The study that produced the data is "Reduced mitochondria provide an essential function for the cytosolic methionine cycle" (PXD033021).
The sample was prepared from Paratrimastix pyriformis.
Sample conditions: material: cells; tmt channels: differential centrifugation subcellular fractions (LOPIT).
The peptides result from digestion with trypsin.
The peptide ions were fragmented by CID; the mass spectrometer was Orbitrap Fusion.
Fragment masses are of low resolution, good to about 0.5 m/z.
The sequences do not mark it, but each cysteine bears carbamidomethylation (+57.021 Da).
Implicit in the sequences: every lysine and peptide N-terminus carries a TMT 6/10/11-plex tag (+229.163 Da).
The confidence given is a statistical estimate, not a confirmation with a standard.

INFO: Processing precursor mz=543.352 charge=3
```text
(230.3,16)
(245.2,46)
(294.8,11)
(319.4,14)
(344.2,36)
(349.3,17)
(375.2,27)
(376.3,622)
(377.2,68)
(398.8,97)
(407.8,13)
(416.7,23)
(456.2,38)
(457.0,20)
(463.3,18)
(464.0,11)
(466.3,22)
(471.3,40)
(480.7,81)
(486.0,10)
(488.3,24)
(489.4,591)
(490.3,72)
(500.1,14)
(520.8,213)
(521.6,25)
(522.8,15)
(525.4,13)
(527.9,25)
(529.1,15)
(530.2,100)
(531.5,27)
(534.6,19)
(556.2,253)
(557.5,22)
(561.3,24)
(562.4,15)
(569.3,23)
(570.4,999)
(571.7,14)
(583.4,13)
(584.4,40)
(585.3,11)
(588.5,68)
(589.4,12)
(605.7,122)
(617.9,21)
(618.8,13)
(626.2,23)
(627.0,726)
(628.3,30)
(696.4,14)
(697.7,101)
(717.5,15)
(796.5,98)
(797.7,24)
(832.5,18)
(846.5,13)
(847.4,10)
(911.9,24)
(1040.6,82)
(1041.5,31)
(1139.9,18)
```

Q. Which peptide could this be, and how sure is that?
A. QLLLVDEVLK (99%)

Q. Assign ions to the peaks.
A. 245.2 y2++ | 376.3 y1+ | 377.2 y1+ 13C | 398.8 b5++ | 416.7 y5++ | 466.3 y6++ | 489.4 y2+ | 490.3 y2+ 13C | 520.8 b7++ | 561.3 b8-H2O++ | 570.4 b8++ or y3-H2O+ | 584.4 b3+ | 585.3 b3+ 13C | 588.5 y3+ | 589.4 y3+ 13C | 617.9 b9-H2O++ | 627.0 b9++ | 697.7 b4+ | 796.5 b5+ | 797.7 b5+ 13C | 832.5 y5+ | 1040.6 b7+ | 1041.5 b7+ 13C

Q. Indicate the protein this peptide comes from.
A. T-complex protein 1 subunit zeta 2 (PAPYR_10494, A0ABQ8U8P9), residues 500 to 509.

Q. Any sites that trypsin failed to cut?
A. Zero missed sites.

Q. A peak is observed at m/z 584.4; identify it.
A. Peak at m/z 584.4, assigned b3+: the first 3 residues (QLL), charge 1+.